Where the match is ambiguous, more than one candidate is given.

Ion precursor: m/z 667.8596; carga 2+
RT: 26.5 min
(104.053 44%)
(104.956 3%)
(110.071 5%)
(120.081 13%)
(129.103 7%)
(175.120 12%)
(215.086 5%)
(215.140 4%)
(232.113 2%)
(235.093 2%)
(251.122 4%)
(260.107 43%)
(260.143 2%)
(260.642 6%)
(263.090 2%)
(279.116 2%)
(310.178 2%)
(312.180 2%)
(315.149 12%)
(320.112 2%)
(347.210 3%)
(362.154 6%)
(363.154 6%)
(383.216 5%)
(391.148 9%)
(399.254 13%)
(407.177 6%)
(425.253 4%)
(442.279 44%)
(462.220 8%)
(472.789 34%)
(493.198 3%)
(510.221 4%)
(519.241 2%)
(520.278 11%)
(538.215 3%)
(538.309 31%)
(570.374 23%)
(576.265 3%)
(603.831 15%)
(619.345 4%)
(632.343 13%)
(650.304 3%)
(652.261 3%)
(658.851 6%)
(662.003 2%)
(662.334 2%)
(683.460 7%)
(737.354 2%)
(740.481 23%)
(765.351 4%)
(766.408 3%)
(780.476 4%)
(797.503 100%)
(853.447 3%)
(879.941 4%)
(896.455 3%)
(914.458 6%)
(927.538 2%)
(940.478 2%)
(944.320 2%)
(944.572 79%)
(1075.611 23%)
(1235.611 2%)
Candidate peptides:
* AGMMFGGIKPGLR 99%
Mods: none
Precursor error: +3.6 ppm
Explained intensity: 81%
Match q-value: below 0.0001
Precursor neutral mass: 1333.705 Da
Residues the ladder does not order: P10-L12
Ions assigned: Imm-M = 104.053; Imm-F = 120.081; y1 = 175.120; a3 = 232.113; internal-MM-CO = 235.093; internal-MF-CO = 251.122; b3 = 260.107; internal-MM = 263.090; internal-MF = 279.116; internal-GMM = 320.112; a4 = 363.154; b4 = 391.148; y8(2+) = 399.254; y4-NH3 = 425.253; y4 = 442.279; y9(2+) = 472.789; a5 = 510.221; b5 = 538.215; y10(2+) = 538.309; y5 = 570.374; y11(2+) = 603.831; y12(2+) = 632.343; b7 = 652.261; precursor-H2O(2+) = 658.851; y6 = 683.460; a8 = 737.354; y7 = 740.481; b8 = 765.351; y8-NH3 = 780.476; y8 = 797.503; y9-NH3 = 927.538; y9 = 944.572; y10 = 1075.611
Looks chimeric with: ELAERVTDFSSFVHAHR (3+, m/z 667.67): y2 = 312.180; y3 = 383.216; y4 = 520.278; y5 = 619.345; y7 = 853.447; b8 = 914.458; y8 = 940.478

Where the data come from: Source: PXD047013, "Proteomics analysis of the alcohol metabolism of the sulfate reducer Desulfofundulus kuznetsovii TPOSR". This one is from Desulfofundulus sp. TPOSR. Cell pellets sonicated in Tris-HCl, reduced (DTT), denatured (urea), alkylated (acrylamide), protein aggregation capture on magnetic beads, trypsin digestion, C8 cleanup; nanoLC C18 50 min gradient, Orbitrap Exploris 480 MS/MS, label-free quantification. Sample conditions: strain: TPOSR (DSM 110707); genome: GCF_011393055.1; material: cells; treatment: lactate (20 mM) as electron donor; time: mid-exponential phase. Cleavage enzyme: trypsin. MS2 spectra: HCD, acquired on Orbitrap Exploris 480.